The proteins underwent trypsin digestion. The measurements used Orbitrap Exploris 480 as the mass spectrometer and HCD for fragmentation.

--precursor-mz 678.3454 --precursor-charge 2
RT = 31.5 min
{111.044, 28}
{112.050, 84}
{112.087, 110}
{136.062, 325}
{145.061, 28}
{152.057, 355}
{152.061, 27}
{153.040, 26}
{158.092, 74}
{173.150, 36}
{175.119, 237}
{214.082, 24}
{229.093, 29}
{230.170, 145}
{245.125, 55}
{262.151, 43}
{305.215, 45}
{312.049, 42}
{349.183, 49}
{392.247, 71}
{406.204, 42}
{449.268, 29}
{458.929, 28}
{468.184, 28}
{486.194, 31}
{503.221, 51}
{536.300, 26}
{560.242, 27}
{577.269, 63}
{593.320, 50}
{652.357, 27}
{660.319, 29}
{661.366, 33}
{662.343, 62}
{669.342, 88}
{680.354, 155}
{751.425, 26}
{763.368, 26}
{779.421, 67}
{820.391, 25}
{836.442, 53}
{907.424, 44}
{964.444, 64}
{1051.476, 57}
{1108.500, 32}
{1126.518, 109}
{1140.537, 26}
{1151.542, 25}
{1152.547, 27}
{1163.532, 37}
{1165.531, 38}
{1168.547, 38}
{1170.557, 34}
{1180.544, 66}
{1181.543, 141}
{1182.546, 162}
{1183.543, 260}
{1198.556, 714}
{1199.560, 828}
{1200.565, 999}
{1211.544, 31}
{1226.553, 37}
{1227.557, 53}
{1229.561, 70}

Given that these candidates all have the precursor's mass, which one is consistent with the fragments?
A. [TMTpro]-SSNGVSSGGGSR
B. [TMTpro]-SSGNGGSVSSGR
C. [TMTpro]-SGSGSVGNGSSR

C fits best.

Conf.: 99%
Peak annotations:
  112.087 immonium R-17
  158.092 y1-17
  175.119 y1
  229.093 internal GNG
  245.125 y2-17
  262.151 y2
  305.215 cleaved tag
  349.183 y3
  392.247 b1
  406.204 y4
  449.268 b2
  503.221 y5-17
  536.300 b3
  560.242 y6-17
  577.269 y6
  593.320 b4
  652.357 a5
  662.343 b5-18
  669.342 precursor-18^2
  680.354 b5
  751.425 a6
  763.368 y8
  779.421 b6
  820.391 y9
  836.442 b7
  907.424 y10
  964.444 y11